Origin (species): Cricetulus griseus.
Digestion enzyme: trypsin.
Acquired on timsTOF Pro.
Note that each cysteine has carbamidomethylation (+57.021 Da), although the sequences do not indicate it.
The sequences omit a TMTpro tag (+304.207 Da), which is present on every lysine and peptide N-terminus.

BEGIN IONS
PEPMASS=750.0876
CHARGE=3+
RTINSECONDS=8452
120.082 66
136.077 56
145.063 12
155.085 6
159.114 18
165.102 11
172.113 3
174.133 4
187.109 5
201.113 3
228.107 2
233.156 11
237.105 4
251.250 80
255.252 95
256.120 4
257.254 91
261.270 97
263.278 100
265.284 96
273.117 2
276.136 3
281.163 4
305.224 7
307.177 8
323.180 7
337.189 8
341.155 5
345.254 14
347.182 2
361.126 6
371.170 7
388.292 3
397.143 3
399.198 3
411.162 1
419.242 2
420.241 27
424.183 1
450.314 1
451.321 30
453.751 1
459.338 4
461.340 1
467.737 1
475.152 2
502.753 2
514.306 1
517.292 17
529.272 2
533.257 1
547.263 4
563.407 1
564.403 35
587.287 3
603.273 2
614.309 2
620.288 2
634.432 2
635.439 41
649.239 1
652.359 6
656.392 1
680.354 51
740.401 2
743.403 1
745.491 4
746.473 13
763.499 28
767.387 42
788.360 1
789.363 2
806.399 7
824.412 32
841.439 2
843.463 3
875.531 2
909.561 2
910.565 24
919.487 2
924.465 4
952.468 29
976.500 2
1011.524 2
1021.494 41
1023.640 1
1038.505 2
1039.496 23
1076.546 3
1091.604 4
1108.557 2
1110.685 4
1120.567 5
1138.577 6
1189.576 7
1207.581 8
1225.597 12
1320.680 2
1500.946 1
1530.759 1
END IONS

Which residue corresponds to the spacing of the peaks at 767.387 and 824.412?
For a gap of 57.025, the match is glycine (G), with residue mass 57.021.

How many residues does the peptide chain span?
15 residues long.

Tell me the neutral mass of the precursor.
2247.241 Da, where the mass equals 3 times (m/z − 1.00728).

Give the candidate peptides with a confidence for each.
DPYSGQSVSLFQALK [confident]

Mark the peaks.
Imm-F 120.082
Imm-Y 136.077
int. SV-CO 159.114
int. SV 187.109
int. SGQ 273.117
int. FQ 276.136
b1 420.241
y1 451.321
b2 517.292
y2 564.403
y3 635.439
a3 652.359
b3 680.354
y4-H2O 745.491
y4-NH3 746.473
y4 763.499
b4 767.387
b5-H2O 806.399
b5 824.412
y5 910.565
b6 952.468
b7-H2O 1021.494
y6 1023.640
b7 1039.496
y7 1110.685
b8-H2O 1120.567
b8 1138.577
b9-H2O 1207.581
b9 1225.597
b10-H2O 1320.680

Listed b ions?
b1, b2, b3, b4, b5, b6, b7, b8 and b9.

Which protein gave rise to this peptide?
Plectin (PLEC, Q9JI55), residues 3033 to 3047; the same sequence is also encoded elsewhere (other genes: 2).